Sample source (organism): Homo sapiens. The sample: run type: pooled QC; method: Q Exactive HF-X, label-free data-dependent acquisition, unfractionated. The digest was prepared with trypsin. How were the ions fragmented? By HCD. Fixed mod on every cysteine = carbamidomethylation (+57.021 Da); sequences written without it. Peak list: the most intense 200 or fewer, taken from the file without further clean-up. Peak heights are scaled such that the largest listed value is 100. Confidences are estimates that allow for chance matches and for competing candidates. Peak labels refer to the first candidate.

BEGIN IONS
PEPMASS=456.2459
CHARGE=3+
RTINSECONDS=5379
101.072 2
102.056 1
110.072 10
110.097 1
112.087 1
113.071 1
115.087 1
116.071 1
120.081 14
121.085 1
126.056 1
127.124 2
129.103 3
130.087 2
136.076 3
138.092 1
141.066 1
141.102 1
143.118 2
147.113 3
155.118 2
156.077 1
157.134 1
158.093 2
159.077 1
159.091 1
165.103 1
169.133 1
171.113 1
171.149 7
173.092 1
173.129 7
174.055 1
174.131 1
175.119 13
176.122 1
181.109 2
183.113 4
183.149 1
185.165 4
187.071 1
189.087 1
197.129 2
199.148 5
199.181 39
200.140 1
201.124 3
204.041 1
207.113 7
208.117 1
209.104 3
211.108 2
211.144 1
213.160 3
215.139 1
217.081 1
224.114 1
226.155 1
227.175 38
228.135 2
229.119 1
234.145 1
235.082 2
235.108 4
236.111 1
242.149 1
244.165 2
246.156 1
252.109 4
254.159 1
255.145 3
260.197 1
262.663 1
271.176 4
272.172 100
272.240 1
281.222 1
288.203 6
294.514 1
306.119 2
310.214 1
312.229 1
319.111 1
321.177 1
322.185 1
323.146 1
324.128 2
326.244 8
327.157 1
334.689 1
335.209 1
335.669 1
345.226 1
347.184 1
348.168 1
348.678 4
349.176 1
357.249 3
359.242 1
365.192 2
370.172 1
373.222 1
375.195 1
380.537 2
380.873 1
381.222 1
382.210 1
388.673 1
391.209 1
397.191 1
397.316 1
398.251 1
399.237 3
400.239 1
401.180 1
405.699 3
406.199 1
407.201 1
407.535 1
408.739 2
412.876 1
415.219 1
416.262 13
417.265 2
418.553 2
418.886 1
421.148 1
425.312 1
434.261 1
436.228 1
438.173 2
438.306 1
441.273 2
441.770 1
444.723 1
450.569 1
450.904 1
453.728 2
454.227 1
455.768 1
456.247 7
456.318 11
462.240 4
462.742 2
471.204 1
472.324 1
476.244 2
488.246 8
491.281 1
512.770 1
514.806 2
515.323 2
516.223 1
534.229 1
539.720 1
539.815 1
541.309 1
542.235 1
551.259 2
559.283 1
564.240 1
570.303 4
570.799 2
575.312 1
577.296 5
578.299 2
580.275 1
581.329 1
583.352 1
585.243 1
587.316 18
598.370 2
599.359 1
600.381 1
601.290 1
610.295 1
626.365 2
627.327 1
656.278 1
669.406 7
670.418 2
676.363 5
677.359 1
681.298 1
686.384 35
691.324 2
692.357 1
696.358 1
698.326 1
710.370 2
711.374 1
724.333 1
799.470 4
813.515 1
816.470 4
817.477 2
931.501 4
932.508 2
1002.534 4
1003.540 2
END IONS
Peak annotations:
y1: 175.119
y2: 288.203
y3: 416.262
y4: 515.323
y5: 598.370
y6: 669.406
y6++: 335.209
y7: 816.470
y7++: 408.739
y8: 931.501
y9: 1002.534
y10++: 570.303
y10+++: 380.537
y11++: 627.327
y11+++: 418.553
b2: 228.135
b3: 365.192
b4: 436.228
b5: 551.259
b6: 698.326
b9++: 476.244
y1-NH3: 158.093
y2-NH3: 271.176
y3-H2O: 398.251
y3-NH3: 399.237
b2-NH3: 211.108
b3-H2O: 347.184
b3-NH3: 348.168
b5-NH3: 534.229
b6-NH3: 681.298
a2: 200.140
precursor-NH3+++: 450.569
precursor+++: 456.247
int(NHA): 323.146
int(HAD): 324.128
int(AT(-18.01)VQ): 382.210
int(NHAD): 438.173
imm. Q: 101.072
imm. H: 110.072
imm. R-NH3: 112.087
imm. F: 120.081
imm. F isotope: 121.085
y1 isotope: 176.122
y10+++ isotope: 380.873
y3-NH3 isotope: 400.239
y3 isotope: 417.265
y11+++ isotope: 418.886
precursor-NH3+++ isotope: 450.904
y10++ isotope: 570.799
y7 isotope: 817.477
y8 isotope: 932.508
y9 isotope: 1003.540
Match: INHADFAT(-18.01)VQLR
Estimated confidence: strong, 90%
Modified residues: dehydration on T8; Elemental formula: C61H95N19O17; Theoretical neutral mass: 1365.7153 Da; Mass error: +0.4 ppm; Bonds covered: 11 of 11; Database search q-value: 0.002; Observed mass: 1365.716 Da; Stretches of unproven order: none